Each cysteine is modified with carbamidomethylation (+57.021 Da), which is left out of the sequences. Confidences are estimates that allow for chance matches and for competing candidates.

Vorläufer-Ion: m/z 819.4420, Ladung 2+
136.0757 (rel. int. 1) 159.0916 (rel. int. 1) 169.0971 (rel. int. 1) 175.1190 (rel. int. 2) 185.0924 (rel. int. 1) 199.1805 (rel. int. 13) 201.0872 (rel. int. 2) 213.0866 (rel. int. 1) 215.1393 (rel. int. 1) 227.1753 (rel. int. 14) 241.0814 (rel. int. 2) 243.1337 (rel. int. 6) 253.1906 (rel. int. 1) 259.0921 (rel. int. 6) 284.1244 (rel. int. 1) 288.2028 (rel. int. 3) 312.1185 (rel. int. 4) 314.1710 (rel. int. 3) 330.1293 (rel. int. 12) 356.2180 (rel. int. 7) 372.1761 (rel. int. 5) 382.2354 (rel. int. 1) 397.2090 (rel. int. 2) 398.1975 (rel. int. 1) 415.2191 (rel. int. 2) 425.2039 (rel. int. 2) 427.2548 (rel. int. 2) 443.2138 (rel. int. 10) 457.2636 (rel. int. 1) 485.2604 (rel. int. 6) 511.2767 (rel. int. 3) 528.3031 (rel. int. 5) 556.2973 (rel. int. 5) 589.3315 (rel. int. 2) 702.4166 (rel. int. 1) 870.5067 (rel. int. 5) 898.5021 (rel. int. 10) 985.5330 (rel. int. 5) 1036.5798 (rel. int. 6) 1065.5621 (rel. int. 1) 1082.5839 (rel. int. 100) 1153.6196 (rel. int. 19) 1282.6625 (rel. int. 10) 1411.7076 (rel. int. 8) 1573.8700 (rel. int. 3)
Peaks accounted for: none
Top hit: unassigned
Observed mass: 1636.869 Da

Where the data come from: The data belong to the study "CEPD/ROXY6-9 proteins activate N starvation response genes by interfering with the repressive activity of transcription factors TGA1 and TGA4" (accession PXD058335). The analysed material came from Arabidopsis thaliana. Conditions of this sample: strain: Col-0; material: root; treatment: biotin 150 µM, 1 h; extract: streptavidin pull-down of biotinylated proteins. Enzyme used for proteolysis: trypsin. The spectra were recorded on Q Exactive HF. Where isotope peaks gave a fragment's charge, it was converted to its singly charged m/z.